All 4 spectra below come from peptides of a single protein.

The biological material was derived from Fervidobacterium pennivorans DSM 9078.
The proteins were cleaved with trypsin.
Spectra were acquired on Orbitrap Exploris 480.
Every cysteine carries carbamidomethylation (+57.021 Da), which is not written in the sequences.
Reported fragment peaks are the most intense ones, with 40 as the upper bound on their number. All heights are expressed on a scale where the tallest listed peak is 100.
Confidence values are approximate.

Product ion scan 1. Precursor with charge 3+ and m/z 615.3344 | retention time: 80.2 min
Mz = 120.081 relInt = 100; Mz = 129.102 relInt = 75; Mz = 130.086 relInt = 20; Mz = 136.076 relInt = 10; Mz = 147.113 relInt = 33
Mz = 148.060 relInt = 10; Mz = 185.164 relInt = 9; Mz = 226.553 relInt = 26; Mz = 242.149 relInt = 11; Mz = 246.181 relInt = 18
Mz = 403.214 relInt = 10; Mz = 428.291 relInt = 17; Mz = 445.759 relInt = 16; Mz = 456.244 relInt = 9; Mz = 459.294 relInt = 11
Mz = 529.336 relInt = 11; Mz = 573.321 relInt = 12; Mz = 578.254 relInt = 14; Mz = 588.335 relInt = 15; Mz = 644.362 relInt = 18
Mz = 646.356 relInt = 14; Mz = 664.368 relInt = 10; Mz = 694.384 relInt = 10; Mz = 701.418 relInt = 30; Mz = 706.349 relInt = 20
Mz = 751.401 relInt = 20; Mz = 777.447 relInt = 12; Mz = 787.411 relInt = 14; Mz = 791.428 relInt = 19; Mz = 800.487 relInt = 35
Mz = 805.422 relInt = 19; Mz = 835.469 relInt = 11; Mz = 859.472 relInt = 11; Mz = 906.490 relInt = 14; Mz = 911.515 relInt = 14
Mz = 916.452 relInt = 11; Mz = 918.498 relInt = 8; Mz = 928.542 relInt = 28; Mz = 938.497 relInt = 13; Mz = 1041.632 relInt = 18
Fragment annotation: 147.113 y1+, 428.291 y4+, 529.336 y5+, 644.362 y6+, 791.428 y7+, 938.497 y8+, 664.368 b6+, 777.447 b7+, 906.490 b8+, 129.102 y1-H2O+, 130.086 y1-NH3+, 646.356 b6-H2O+, 120.081 imm. F, 136.076 imm. Y
Interpretation: KVTYATLEFFDTPALK [high]
Likely co-fragmented peptide: KGNYDKVIQVIENVVK/3 at m/z 616.02, with 246.181 y2+, 459.294 y4+, 578.254 b5+, 588.335 y5+, 701.418 y6+, 706.349 b6+, 800.487 y7+, 805.422 b7+, 918.498 b8+, 928.542 y8+, 1041.632 y9+

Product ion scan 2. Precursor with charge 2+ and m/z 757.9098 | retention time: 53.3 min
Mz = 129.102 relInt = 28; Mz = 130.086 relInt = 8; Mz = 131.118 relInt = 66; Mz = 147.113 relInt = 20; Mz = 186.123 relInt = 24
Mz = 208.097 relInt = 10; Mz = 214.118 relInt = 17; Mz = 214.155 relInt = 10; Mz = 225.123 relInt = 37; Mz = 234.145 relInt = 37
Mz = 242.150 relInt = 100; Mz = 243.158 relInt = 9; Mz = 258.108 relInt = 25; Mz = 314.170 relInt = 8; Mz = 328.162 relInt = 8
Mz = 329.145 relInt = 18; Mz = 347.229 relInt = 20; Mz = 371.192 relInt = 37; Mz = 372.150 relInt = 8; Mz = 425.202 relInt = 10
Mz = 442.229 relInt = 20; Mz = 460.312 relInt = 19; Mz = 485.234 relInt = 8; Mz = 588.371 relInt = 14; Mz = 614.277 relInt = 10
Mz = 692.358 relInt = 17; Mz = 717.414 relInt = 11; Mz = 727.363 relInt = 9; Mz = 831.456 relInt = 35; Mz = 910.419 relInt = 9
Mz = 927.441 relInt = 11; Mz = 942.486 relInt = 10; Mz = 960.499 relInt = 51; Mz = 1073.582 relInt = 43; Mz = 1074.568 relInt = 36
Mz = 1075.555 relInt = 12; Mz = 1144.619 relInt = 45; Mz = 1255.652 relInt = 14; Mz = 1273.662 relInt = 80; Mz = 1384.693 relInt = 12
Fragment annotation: 147.113 y1+, 234.145 y2+, 347.229 y3+, 460.312 y4+, 588.371 y5+, 717.414 y6+, 831.456 y7+, 960.499 y8+, 1073.582 y9+, 1144.619 y10+, 1273.662 y11+, 242.150 b2+, 371.192 b3+, 442.229 b4+, 927.441 b8+, 129.102 y1-H2O+, 130.086 y1-NH3+, 942.486 y8-H2O+, 1255.652 y11-H2O+, 1384.693 y12-NH3+, 692.358 y12-H2O++, 225.123 b2-NH3+, 425.202 b4-NH3+, 910.419 b8-NH3+, 214.155 a2+, 258.108 int QE, 314.170 int EAL, 329.145 int QEA, 372.150 int NEQ, 485.234 int NEQL
Interpretation: IQEALENEQLLSK [high]

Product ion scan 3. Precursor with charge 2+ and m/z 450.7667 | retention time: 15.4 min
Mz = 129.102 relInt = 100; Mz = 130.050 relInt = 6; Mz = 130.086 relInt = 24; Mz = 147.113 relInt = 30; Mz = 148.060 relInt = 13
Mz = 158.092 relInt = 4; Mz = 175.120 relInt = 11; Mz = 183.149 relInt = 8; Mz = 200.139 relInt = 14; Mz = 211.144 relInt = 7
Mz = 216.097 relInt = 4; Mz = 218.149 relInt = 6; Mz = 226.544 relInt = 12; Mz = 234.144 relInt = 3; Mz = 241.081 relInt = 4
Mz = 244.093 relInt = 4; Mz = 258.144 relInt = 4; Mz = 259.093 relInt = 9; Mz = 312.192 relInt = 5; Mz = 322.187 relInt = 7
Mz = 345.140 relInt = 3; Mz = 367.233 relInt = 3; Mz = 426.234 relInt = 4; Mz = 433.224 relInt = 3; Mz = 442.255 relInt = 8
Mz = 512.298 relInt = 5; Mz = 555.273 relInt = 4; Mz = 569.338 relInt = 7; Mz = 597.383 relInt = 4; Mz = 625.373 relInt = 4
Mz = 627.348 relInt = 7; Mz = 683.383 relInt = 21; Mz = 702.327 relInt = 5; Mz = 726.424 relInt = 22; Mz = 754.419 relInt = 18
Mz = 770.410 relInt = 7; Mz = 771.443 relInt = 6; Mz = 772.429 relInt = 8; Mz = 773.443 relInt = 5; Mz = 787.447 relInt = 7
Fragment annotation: 147.113 y1+, 218.149 y2+, 787.447 y7+, 569.338 b5+, 683.383 b6+, 754.419 b7+, 129.102 y1-H2O+, 130.086 y1-NH3+, 200.139 y2-H2O+, 770.410 y7-NH3+, 726.424 a7+, 442.255 prec-NH3++
Interpretation: IGRLENAK [high]

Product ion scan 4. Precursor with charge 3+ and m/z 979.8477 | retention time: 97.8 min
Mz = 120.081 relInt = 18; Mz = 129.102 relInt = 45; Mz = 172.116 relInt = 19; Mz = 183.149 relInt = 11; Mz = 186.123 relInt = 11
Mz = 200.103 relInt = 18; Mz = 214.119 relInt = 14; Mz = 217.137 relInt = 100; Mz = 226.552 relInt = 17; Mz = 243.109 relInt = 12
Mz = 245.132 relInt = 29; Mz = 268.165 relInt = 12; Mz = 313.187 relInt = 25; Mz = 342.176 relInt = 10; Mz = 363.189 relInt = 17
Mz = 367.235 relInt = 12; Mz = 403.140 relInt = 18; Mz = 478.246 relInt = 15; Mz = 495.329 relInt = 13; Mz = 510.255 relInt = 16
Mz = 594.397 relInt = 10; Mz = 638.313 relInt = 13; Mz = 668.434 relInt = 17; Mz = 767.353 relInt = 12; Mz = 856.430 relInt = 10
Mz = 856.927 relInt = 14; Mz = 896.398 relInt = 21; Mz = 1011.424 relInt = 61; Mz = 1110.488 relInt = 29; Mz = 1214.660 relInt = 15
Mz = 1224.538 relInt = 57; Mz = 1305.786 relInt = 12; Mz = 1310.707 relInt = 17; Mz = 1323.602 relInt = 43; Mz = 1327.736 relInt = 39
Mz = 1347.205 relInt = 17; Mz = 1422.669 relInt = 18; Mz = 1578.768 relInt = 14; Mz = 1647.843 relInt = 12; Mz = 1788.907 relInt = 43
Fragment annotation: 363.189 y3+, 510.255 y4+, 638.313 y5+, 767.353 y6+, 896.398 y7+, 1011.424 y8+, 1110.488 y9+, 1224.538 y10+, 1323.602 y11+, 1422.669 y12+, 1578.768 y14+, 1788.907 y16+, 1347.205 y25++, 245.132 b2+, 129.102 y1-H2O+, 217.137 a2+, 186.123 int VN-CO, 214.119 int VN, 268.165 int PIG, 313.187 int VVN, 367.235 int PIGV, 120.081 imm. F
Interpretation: MLGGFSLTTLKPIGVVVNVDEEQFSEK [high]

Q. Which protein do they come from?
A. GTPase, probable translation factor (Ferpe_1263, H9UCV0).

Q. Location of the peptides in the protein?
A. KVTYATLEFFDTPALK (55-70), IGRLENAK (133-140), IQEALENEQLLSK (157-169), MLGGFSLTTLKPIGVVVNVDEEQFSEK (179-205).

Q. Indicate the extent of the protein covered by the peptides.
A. Coverage = 64/354 residues = 18%.